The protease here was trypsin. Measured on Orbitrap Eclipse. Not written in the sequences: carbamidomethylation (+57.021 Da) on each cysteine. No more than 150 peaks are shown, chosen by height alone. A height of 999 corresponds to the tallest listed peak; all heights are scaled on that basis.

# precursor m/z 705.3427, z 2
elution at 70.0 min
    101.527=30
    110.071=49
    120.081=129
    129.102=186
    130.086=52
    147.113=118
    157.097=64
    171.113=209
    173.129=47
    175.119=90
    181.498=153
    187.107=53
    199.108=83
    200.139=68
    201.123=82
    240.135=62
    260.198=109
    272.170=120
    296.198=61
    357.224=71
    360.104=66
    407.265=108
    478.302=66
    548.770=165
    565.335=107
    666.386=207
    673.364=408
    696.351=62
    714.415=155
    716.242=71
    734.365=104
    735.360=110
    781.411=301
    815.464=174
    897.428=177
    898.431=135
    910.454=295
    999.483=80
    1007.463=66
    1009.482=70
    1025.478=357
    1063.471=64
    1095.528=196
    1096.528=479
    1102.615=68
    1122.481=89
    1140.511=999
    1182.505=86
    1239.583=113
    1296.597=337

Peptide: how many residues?
A total of 13 residues.

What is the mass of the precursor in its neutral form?
Take the m/z, subtract 1.00728, multiply what remains by 2, and you get 1408.671 Da.

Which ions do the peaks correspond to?
| m/z | ion |
|---|---|
| 120.081 | imm(F) |
| 129.102 | y1-H2O |
| 130.086 | y1-NH3 |
| 147.113 | y1 |
| 157.097 | internal-GV |
| 171.113 | b2 |
| 260.198 | y2 |
| 360.104 | internal-DDE |
| 407.265 | y3 |
| 478.302 | y4 |
| 565.335 | y5 |
| 666.386 | y6 |
| 781.411 | y7 |
| 910.454 | y8 |
| 1007.463 | y9-H2O |
| 1025.478 | y9 |
| 1140.511 | y10 |
| 1239.583 | y11 |
| 1296.597 | y12 |

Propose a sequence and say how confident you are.
LGVDDEDTSAFLK (very high, 99%)